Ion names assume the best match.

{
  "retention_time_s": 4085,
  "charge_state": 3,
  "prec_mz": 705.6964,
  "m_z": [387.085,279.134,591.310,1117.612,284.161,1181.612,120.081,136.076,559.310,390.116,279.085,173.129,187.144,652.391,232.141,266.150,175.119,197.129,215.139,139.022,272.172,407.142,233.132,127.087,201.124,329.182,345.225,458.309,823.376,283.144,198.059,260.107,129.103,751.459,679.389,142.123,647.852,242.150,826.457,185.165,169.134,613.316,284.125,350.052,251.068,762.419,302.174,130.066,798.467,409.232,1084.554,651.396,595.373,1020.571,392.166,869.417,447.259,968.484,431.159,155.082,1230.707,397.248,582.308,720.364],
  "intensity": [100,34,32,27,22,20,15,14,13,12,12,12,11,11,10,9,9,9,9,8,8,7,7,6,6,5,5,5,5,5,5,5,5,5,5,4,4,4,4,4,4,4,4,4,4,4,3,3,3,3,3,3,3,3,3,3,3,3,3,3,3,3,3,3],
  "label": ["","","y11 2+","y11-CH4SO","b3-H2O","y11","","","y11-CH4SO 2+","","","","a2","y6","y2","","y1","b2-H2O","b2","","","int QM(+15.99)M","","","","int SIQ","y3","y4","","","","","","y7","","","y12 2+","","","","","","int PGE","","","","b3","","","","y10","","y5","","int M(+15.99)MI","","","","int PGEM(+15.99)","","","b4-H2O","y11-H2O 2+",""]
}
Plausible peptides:
1. ITSIQM(+15.99)MIPGEM(+15.99)VGHLIGR (low)
2. ITSIQMM(+15.99)IPGEM(+15.99)VGHLIGR (low)
Organism: Salpingoeca rosetta

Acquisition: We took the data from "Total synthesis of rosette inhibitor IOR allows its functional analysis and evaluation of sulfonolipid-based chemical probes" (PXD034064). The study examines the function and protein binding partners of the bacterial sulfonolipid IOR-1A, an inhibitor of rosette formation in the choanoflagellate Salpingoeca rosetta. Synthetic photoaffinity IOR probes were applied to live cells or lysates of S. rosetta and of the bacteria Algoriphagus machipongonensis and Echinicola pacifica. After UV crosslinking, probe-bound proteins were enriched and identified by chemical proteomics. Photoaffinity probe (7.5 µM) labelling with UV crosslinking, then click chemistry to biotin-TAMRA. Streptavidin enrichment with on-bead trypsin/Lys-C digestion, or in-gel digestion. Nano-LC on a 50 cm C18 column, DDA on Q Exactive Plus/HF. Protein digestion was performed with trypsin.